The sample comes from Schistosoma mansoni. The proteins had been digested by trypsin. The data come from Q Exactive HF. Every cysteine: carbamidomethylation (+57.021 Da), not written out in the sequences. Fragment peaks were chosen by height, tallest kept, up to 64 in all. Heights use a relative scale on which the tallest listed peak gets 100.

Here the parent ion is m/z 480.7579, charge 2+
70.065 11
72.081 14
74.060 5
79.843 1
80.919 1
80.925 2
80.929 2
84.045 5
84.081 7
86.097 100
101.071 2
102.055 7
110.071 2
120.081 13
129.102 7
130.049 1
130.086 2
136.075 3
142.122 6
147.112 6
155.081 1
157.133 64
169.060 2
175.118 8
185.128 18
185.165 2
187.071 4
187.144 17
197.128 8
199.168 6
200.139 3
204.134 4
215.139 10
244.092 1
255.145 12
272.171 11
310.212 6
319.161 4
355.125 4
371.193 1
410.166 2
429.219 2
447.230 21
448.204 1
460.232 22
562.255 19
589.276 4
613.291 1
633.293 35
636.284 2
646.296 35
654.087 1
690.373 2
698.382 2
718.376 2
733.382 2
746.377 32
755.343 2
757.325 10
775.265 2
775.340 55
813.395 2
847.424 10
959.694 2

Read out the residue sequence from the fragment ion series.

For precursor m/z 480.7579 and charge 2+: neutral mass 959.501 Da.

y ladder from the C-terminus, baseline water + proton = 19.018:
y1 175.118: +156.100 = R
y? 447.230: +272.112 = residues not identified by this step
y? 562.255: +115.025 = D
y? 633.293: +71.038 = A
y? 746.377: +113.084 = L/I
y? 847.424: +101.047 = T
Whole peptide (MH+) minus the last y ion: 113.08 = L/I

These singly charged ions give only part of the sequence: LTLAD{272.112}R. Leu and Ile weigh the same, so both are written L.

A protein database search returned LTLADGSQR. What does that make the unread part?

The gap of 272.112 is GSQ, calculated 272.112.
The peptide's calculated mass is 959.504 Da.

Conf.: high
Fragment assignments: 175.118 = y1, 447.230 = y4, 562.255 = y5, 633.293 = y6, 746.377 = y7, 847.424 = y8, 215.139 = b2, 429.219 = y4-H2O, 197.128 = b2-H2O, 310.212 = b3-H2O, 187.144 = a2, 187.071 = int. AD, 244.092 = int. ADG, 74.060 = T immonium, 84.045 = Q-NH3 immonium, 86.097 = L/I immonium, 101.071 = Q immonium
Looks chimeric with: AIEGEGMPR, charge 2, m/z 480.23; its peaks: 185.128 = b2, 272.171 = y2, 371.193 = b4, 460.232 = y4, 589.276 = y5, 646.296 = y6, 775.340 = y7